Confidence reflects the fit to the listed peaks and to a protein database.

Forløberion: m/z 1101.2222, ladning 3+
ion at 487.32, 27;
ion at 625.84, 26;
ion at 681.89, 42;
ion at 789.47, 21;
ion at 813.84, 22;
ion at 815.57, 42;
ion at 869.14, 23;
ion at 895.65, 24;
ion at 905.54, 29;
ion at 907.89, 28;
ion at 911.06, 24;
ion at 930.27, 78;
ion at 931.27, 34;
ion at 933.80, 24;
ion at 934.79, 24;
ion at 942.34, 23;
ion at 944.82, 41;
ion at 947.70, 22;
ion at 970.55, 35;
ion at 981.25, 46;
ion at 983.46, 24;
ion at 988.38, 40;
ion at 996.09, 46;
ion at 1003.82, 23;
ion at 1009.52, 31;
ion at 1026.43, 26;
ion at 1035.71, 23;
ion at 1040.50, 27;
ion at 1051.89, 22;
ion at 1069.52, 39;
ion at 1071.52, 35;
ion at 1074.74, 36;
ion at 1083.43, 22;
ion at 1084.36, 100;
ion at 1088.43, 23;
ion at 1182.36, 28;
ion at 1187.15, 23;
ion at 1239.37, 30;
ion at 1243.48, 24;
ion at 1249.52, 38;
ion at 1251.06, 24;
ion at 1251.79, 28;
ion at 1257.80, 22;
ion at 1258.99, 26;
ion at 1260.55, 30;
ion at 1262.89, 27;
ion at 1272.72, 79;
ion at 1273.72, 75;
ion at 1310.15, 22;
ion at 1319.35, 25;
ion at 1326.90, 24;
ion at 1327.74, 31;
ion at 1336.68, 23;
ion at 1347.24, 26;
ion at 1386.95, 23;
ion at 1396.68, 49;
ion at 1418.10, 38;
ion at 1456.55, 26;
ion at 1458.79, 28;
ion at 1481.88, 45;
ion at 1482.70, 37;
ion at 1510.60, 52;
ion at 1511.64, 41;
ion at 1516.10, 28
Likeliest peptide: GPQGPGGGGIN[Deamidated]VQEILTSIMGSPNSHPSEELLK
Confidence in the match: 30%
Close rivals: GPQGPGGGGINVQ[Deamidated]EILTSIMGSPNSHPSEELLK (prob. 20%)
The doubt is over which residue is modified.
Peak identities (top candidate):
- y7, 815.57
- y18++, 970.55
- y23++, 1262.89
- y24++ +I, 1319.35
- y29++, 1481.88
- y29+++, 988.38
- y30++ +G, 1510.60
- b14, 1249.52
- b21++, 983.46
- b22++ +S, 1026.43

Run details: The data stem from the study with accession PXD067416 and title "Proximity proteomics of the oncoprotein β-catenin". This one is from Homo sapiens. Recorded for this sample: strain: HEK293T; material: cells, streptavidin pull-down of biotinylated proteins; treatment: biotin; dose: 50 µM biotin; time: 18 h biotin labelling; medium: DMEM with 10% fetal bovine serum. Proteins were proteolysed with trypsin. MS instrument: LTQ Orbitrap Velos | fragmentation: CID. Fragment masses are of low resolution, good to about 0.5 m/z.